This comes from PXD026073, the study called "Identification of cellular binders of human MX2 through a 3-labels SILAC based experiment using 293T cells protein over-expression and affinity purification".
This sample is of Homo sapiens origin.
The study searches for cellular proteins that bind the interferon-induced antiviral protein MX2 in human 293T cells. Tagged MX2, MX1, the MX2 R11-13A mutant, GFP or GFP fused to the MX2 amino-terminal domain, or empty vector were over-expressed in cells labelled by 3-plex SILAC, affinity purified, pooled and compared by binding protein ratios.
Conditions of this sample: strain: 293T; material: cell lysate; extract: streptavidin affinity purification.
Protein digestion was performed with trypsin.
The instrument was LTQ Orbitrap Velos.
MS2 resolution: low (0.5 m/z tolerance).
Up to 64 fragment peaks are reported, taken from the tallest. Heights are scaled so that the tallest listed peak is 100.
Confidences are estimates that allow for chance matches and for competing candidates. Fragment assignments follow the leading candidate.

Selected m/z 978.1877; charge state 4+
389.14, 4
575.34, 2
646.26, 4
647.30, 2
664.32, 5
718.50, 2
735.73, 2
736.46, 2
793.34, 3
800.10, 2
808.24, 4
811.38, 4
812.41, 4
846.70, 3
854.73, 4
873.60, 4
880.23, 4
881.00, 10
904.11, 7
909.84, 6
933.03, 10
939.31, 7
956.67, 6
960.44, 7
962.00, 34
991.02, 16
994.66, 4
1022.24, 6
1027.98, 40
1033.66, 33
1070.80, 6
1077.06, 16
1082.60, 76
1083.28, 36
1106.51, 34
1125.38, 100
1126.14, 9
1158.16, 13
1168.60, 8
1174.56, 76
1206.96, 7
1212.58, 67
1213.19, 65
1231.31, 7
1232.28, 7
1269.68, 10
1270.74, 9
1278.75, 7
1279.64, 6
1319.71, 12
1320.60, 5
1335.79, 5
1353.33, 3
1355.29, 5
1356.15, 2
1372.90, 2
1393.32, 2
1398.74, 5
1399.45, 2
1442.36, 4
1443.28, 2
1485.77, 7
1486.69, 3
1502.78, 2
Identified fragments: {"y6": 718.50, "y14++": 873.60, "y16++": 994.66, "y22++": 1319.71, "y23++": 1355.29, "y24++": 1398.74, "y24+++": 933.03, "y25++": 1442.36, "y26++": 1485.77, "y26+++": 991.02, "y27+++": 1033.66, "y29+++": 1106.51, "y30+++": 1125.38, "y31+++": 1174.56, "y32+++": 1212.58, "b3": 389.14, "b6": 664.32, "b7": 811.38, "b8": 939.31, "b20++": 1082.60, "b6-H2O": 646.26, "b7-H2O": 793.34, "b6-H2O isotope": 647.30}
Potential peptides:
1. SWDFGAFQSSSATDSSMEEIFQHLMAYHQEASKR via the M+1 peak, probability 90%
Calculated mass: 3907.7206 Da; Explained intensity: 56%; Bond coverage: 14 of 33; Protein match: Interferon-induced GTP-binding protein Mx1 (MX1, P20591); Protein's organism: Homo sapiens; Observed mass: 3908.722 Da (M+1 peak); Residues the ladder does not order: S1-W2, T13-E18, E19-I20, F21-H28, Q29-R34